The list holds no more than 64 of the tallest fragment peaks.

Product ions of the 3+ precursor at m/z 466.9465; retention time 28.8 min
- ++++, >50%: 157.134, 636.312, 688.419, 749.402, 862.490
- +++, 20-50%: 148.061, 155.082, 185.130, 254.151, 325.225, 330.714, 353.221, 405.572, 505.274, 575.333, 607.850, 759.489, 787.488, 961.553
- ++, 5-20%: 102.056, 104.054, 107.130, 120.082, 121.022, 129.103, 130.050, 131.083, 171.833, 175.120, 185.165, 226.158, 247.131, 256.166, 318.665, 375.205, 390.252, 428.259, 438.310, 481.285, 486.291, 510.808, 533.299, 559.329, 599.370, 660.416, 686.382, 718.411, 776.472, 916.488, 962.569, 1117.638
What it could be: {"ALPGVVLIMDRSK": 0.99}
Modifications: none
Chemical formula: C62H111N17O17S
Calculated monoisotopic mass: 1397.8065 Da
Mass error: +8.0 ppm
Matched intensity: 56%
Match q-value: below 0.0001
Taxon: Acididesulfobacillus acetoxydans
Precursor neutral mass: 1397.818 Da
Fragment assignments: Imm-M (104.054); y1-H2O (129.103); PG internal (155.082); a2 (157.134); b2 (185.130); PGV internal (254.151); GVV internal (256.166); y5 2+ (318.665); PGVV internal (353.221); y6 2+ (375.205); y3 (390.252); y11 3+ (405.572); y8 2+ (481.285); y4 (505.274); y10 2+ (559.329); y11 2+ (607.850); y5 (636.312); y6 (749.402); y7 (862.490); y8 (961.553); y10 (1117.638)

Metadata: Sample origin: Acididesulfobacillus acetoxydans. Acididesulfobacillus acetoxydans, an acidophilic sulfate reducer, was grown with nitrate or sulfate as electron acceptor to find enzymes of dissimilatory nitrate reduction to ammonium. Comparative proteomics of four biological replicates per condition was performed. Sample conditions: strain: DSM 29876; material: cells; medium: anoxic basal medium with glycerol and yeast extract; time: mid-exponential phase; treatment: sulfate as electron acceptor (20 mM sulfate). Proteins were cut into peptides with trypsin. MS2 spectra: HCD, acquired on Orbitrap Exploris 480.